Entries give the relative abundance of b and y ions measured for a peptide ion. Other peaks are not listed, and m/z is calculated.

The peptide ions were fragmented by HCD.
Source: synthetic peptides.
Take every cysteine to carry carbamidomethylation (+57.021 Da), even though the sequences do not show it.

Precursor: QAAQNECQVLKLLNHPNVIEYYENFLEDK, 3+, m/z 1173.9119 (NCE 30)
m/z 136.074 intensiteit 185 "imm Y"
m/z 147.113 intensiteit 474 "y1"
m/z 200.103 intensiteit 935 "b2"
m/z 262.140 intensiteit 687 "y2"
m/z 271.140 intensiteit 880 "b3"
m/z 391.182 intensiteit 560 "y3"
m/z 399.199 intensiteit 265 "b4"
m/z 504.266 intensiteit 500 "y4"
m/z 513.242 intensiteit 242 "b5"
m/z 642.284 intensiteit 225 "b6"
m/z 651.335 intensiteit 280 "y5"
m/z 765.378 intensiteit 608 "y6"
m/z 874.449 intensiteit 762 "b15 2+"
m/z 886.923 intensiteit 363 "y14 2+"
m/z 894.420 intensiteit 256 "y7"
m/z 955.452 intensiteit 518 "y15 2+"
m/z 1029.531 intensiteit 299 "b18 2+"
m/z 1057.484 intensiteit 620 "y8"
m/z 1069.016 intensiteit 579 "y17 2+"
m/z 1125.557 intensiteit 833 "y18 2+"
m/z 1189.605 intensiteit 458 "y19 2+"
m/z 1220.547 intensiteit 669 "y9"
m/z 1246.147 intensiteit 682 "y20 2+"
m/z 1295.681 intensiteit 496 "y21 2+"
m/z 1349.590 intensiteit 627 "y10"
m/z 1439.726 intensiteit 620 "y23 2+"
m/z 1462.674 intensiteit 641 "y11"
m/z 1561.269 intensiteit 346 "y25 2+"
m/z 1561.742 intensiteit 1000 "y12"
m/z 1660.816 intensiteit 332 "y27 2+"
m/z 1772.838 intensiteit 855 "y14"

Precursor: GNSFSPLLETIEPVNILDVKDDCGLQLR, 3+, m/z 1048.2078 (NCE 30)
m/z 172.072 intensiteit 173 "b2"
m/z 175.119 intensiteit 92 "y1"
m/z 259.104 intensiteit 296 "b3"
m/z 288.203 intensiteit 35 "y2"
m/z 416.262 intensiteit 45 "y3"
m/z 493.204 intensiteit 124 "b5"
m/z 602.311 intensiteit 44 "y10 2+"
m/z 659.825 intensiteit 31 "y11 2+"
m/z 703.341 intensiteit 32 "b7"
m/z 716.367 intensiteit 91 "y12 2+"
m/z 746.398 intensiteit 335 "y6"
m/z 829.930 intensiteit 181 "y14 2+"
m/z 861.425 intensiteit 278 "y7"
m/z 927.991 intensiteit 1000 "y16 2+"
m/z 976.452 intensiteit 320 "y8"
m/z 992.512 intensiteit 492 "y17 2+"
m/z 1049.054 intensiteit 222 "y18 2+"
m/z 1099.578 intensiteit 402 "y19 2+"
m/z 1104.547 intensiteit 326 "y9"
m/z 1164.099 intensiteit 485 "y20 2+"
m/z 1203.615 intensiteit 391 "y10"
m/z 1220.641 intensiteit 416 "y21 2+"
m/z 1277.183 intensiteit 84 "y22 2+"
m/z 1318.642 intensiteit 266 "y11"
m/z 1325.710 intensiteit 468 "y23 2+"
m/z 1369.226 intensiteit 132 "y24 2+"
m/z 1431.726 intensiteit 269 "y12"
m/z 1854.974 intensiteit 159 "y16"

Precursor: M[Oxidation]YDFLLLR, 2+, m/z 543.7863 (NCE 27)
m/z 175.119 intensiteit 156 "y1"
m/z 288.203 intensiteit 198 "y2"
m/z 311.106 intensiteit 265 "b2"
m/z 401.287 intensiteit 395 "y3"
m/z 426.133 intensiteit 204 "b3"
m/z 514.371 intensiteit 375 "y4"
m/z 573.201 intensiteit 74 "b4"
m/z 661.440 intensiteit 458 "y5"
m/z 776.466 intensiteit 1000 "y6"
m/z 939.530 intensiteit 267 "y7"

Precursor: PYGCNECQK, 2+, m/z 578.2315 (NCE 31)
m/z 147.113 intensiteit 109 "y1"
m/z 261.123 intensiteit 273 "b2"
m/z 318.145 intensiteit 65 "b3"
m/z 678.288 intensiteit 110 "y5"
m/z 895.340 intensiteit 1000 "y7"
m/z 1058.403 intensiteit 644 "y8"

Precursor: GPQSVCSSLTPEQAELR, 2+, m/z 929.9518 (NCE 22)
m/z 155.081 intensiteit 12 "b2"
m/z 175.119 intensiteit 54 "y1"
m/z 283.140 intensiteit 65 "b3"
m/z 288.203 intensiteit 75 "y2"
m/z 370.172 intensiteit 70 "b4"
m/z 417.246 intensiteit 51 "y3"
m/z 469.241 intensiteit 162 "b5"
m/z 488.283 intensiteit 70 "y4"
m/z 616.341 intensiteit 53 "y5"
m/z 629.271 intensiteit 78 "b6"
m/z 695.835 intensiteit 6 "y12 2+"
m/z 716.303 intensiteit 56 "b7"
m/z 745.369 intensiteit 19 "y13 2+"
m/z 745.384 intensiteit 19 "y6"
m/z 788.885 intensiteit 6 "y14 2+"
m/z 803.335 intensiteit 58 "b8"
m/z 842.437 intensiteit 1000 "y7"
m/z 852.915 intensiteit 39 "y15 2+"
m/z 901.441 intensiteit 37 "y16 2+"
m/z 916.419 intensiteit 194 "b9"
m/z 943.484 intensiteit 528 "y8"
m/z 1017.467 intensiteit 356 "b10"
m/z 1056.568 intensiteit 129 "y9"
m/z 1143.600 intensiteit 139 "y10"
m/z 1230.632 intensiteit 178 "y11"
m/z 1243.562 intensiteit 22 "b12"
m/z 1371.621 intensiteit 27 "b13"
m/z 1390.663 intensiteit 474 "y12"
m/z 1442.658 intensiteit 22 "b14"
m/z 1489.732 intensiteit 62 "y13"
m/z 1571.701 intensiteit 22 "b15"
m/z 1576.764 intensiteit 91 "y14"
m/z 1684.785 intensiteit 22 "b16"
m/z 1704.822 intensiteit 12 "y15"

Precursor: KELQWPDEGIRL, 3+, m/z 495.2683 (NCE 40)
m/z 132.102 intensiteit 134 "y1"
m/z 258.145 intensiteit 155 "b2"
m/z 288.203 intensiteit 195 "y2"
m/z 343.187 intensiteit 9 "b5 2+"
m/z 371.229 intensiteit 141 "b3"
m/z 391.713 intensiteit 15 "b6 2+"
m/z 400.219 intensiteit 230 "y7 2+"
m/z 401.287 intensiteit 83 "y3"
m/z 449.227 intensiteit 10 "b7 2+"
m/z 458.309 intensiteit 767 "y4"
m/z 499.287 intensiteit 212 "b4"
m/z 587.351 intensiteit 1000 "y5"
m/z 685.367 intensiteit 172 "b5"
m/z 702.378 intensiteit 833 "y6"
m/z 782.420 intensiteit 76 "b6"
m/z 799.431 intensiteit 673 "y7"
m/z 897.446 intensiteit 16 "b7"
m/z 985.510 intensiteit 13 "y8"

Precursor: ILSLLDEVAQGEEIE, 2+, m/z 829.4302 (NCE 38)
m/z 148.060 intensiteit 1000 "y1"
m/z 227.175 intensiteit 700 "b2"
m/z 261.145 intensiteit 881 "y2"
m/z 314.207 intensiteit 892 "b3"
m/z 427.292 intensiteit 476 "b4"
m/z 540.376 intensiteit 113 "b5"
m/z 655.403 intensiteit 205 "b6"
m/z 784.445 intensiteit 306 "b7"
m/z 883.513 intensiteit 183 "b8"
m/z 954.551 intensiteit 69 "b9"
m/z 1082.609 intensiteit 46 "b10"
m/z 1139.631 intensiteit 45 "b11"

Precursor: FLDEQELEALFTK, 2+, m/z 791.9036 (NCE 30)
m/z 147.113 intensiteit 235 "y1"
m/z 248.160 intensiteit 319 "y2"
m/z 261.160 intensiteit 605 "b2"
m/z 376.187 intensiteit 499 "b3"
m/z 395.229 intensiteit 481 "y3"
m/z 505.229 intensiteit 109 "b4"
m/z 508.313 intensiteit 250 "y4"
m/z 579.350 intensiteit 326 "y5"
m/z 708.393 intensiteit 368 "y6"
m/z 762.330 intensiteit 143 "b6"
m/z 821.477 intensiteit 417 "y7"
m/z 950.519 intensiteit 510 "y8"
m/z 1004.457 intensiteit 71 "b8"
m/z 1075.494 intensiteit 61 "b9"
m/z 1078.578 intensiteit 376 "y9"
m/z 1207.620 intensiteit 280 "y10"
m/z 1322.647 intensiteit 1000 "y11"
m/z 1435.731 intensiteit 72 "y12"

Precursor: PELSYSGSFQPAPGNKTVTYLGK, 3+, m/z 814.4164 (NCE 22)
m/z 147.113 intensiteit 36 "y1"
m/z 204.134 intensiteit 133 "y2"
m/z 227.103 intensiteit 1000 "b2"
m/z 317.218 intensiteit 62 "y3"
m/z 340.187 intensiteit 575 "b3"
m/z 427.219 intensiteit 268 "b4"
m/z 480.282 intensiteit 36 "y4"
m/z 581.329 intensiteit 51 "y5"
m/z 589.332 intensiteit 463 "y11 2+"
m/z 590.282 intensiteit 166 "b5"
m/z 624.851 intensiteit 21 "y12 2+"
m/z 673.377 intensiteit 523 "y13 2+"
m/z 677.314 intensiteit 129 "b6"
m/z 734.336 intensiteit 24 "b7"
m/z 737.407 intensiteit 77 "y14 2+"
m/z 781.445 intensiteit 37 "y7"
m/z 810.941 intensiteit 101 "y15 2+"
m/z 821.368 intensiteit 59 "b8"
m/z 854.457 intensiteit 87 "y16 2+"
m/z 882.968 intensiteit 364 "y17 2+"
m/z 926.484 intensiteit 610 "y18 2+"
m/z 968.436 intensiteit 46 "b9"
m/z 981.484 intensiteit 18 "b19 2+"
m/z 1008.015 intensiteit 326 "y19 2+"
m/z 1051.531 intensiteit 525 "y20 2+"
m/z 1063.016 intensiteit 11 "b20 2+"
m/z 1080.605 intensiteit 23 "y10"
m/z 1096.495 intensiteit 183 "b10"
m/z 1108.073 intensiteit 679 "y21 2+"
m/z 1119.557 intensiteit 12 "b21 2+"
m/z 1172.595 intensiteit 117 "y22 2+"
m/z 1177.658 intensiteit 320 "y11"
m/z 1264.584 intensiteit 81 "b12"
m/z 1345.747 intensiteit 170 "y13"

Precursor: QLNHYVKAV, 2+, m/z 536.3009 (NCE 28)
m/z 118.086 intensiteit 616 "y1"
m/z 189.123 intensiteit 873 "y2"
m/z 317.218 intensiteit 682 "y3"
m/z 656.315 intensiteit 311 "b5"
m/z 755.383 intensiteit 1000 "b6"
m/z 830.452 intensiteit 550 "y7"

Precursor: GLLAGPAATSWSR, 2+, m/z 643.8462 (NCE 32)
m/z 171.113 intensiteit 204 "b2"
m/z 175.119 intensiteit 30 "y1"
m/z 262.151 intensiteit 31 "y2"
m/z 284.197 intensiteit 420 "b3"
m/z 355.234 intensiteit 51 "b4"
m/z 412.255 intensiteit 31 "b5"
m/z 438.222 intensiteit 251 "y8 2+"
m/z 448.230 intensiteit 31 "y3"
m/z 466.733 intensiteit 79 "y9 2+"
m/z 502.251 intensiteit 15 "y10 2+"
m/z 535.262 intensiteit 85 "y4"
m/z 558.793 intensiteit 19 "y11 2+"
m/z 636.310 intensiteit 202 "y5"
m/z 707.347 intensiteit 216 "y6"
m/z 778.384 intensiteit 119 "y7"
m/z 875.437 intensiteit 702 "y8"
m/z 932.458 intensiteit 1000 "y9"
m/z 1003.496 intensiteit 552 "y10"
m/z 1116.580 intensiteit 73 "y11"